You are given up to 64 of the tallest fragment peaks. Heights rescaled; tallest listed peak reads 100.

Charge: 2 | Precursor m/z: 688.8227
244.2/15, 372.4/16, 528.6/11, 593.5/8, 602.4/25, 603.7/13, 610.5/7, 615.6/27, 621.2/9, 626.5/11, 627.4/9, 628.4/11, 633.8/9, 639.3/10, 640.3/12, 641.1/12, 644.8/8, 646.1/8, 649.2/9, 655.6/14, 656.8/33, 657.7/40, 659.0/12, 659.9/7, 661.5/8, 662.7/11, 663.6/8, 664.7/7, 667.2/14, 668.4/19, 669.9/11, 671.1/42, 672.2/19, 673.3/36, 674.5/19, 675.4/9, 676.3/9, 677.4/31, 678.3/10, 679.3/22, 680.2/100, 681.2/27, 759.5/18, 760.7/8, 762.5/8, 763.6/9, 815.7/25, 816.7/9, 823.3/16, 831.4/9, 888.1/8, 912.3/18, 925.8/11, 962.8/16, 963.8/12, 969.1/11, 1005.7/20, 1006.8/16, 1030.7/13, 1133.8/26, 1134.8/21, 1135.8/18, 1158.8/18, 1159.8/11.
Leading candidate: VGEEM(+15.99)EASGVQPK [99%]
Modifications: oxidation on M5; Formula: C56H93N15O23S; Mass error: +1.4 ppm; Bond coverage: 6 of 12; Taxon: Selaginella moellendorffii; Order not shown by the fragments: V1-E4, E6-A7, G9-V10, P12-K13
Matched peaks:
244.2/15 <unassigned>, 372.4/16 <y3>, 528.6/11 <y5>, 593.5/8 <unassigned>, 602.4/25 <unassigned>, 603.7/13 <unassigned>, 610.5/7 <unassigned>, 615.6/27 <y6>, 621.2/9 <unassigned>, 626.5/11 <unassigned>, 627.4/9 <unassigned>, 628.4/11 <unassigned>, 633.8/9 <unassigned>, 639.3/10 <unassigned>, 640.3/12 <unassigned>, 641.1/12 <unassigned>, 644.8/8 <unassigned>, 646.1/8 <unassigned>, 649.2/9 <unassigned>, 655.6/14 <unassigned>, 656.8/33 <unassigned>, 657.7/40 <unassigned>, 659.0/12 <unassigned>, 659.9/7 <unassigned>, 661.5/8 <unassigned>, 662.7/11 <unassigned>, 663.6/8 <unassigned>, 664.7/7 <unassigned>, 667.2/14 <unassigned>, 668.4/19 <unassigned>, 669.9/11 <unassigned>, 671.1/42 <unassigned>, 672.2/19 <unassigned>, 673.3/36 <unassigned>, 674.5/19 <unassigned>, 675.4/9 <unassigned>, 676.3/9 <unassigned>, 677.4/31 <unassigned>, 678.3/10 <unassigned>, 679.3/22 <unassigned>, 680.2/100 <precursor-H2O^2+>, 681.2/27 <unassigned>, 759.5/18 <unassigned>, 760.7/8 <unassigned>, 762.5/8 <b7>, 763.6/9 <unassigned>, 815.7/25 <y8>, 816.7/9 <y8 M+1>, 823.3/16 <unassigned>, 831.4/9 <unassigned>, 888.1/8 <unassigned>, 912.3/18 <unassigned>, 925.8/11 <unassigned>, 962.8/16 <y9>, 963.8/12 <y9 M+1>, 969.1/11 <unassigned>, 1005.7/20 <b10>, 1006.8/16 <b10 M+1>, 1030.7/13 <unassigned>, 1133.8/26 <b11>, 1134.8/21 <b11 M+1>, 1135.8/18 <unassigned>, 1158.8/18 <unassigned>, 1159.8/11 <unassigned>.

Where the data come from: Organism(s): Selaginella moellendorffii. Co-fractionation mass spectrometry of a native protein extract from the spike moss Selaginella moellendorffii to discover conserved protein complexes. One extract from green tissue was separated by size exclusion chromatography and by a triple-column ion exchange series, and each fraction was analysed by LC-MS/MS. The sample: run type: fraction series; material: green tissue; extract: native protein extract, size exclusion chromatography; fraction: SEC fraction 23. The digest was prepared with trypsin. The spectra were recorded on Orbitrap Fusion Lumos. MS2 resolution: low (0.5 m/z tolerance).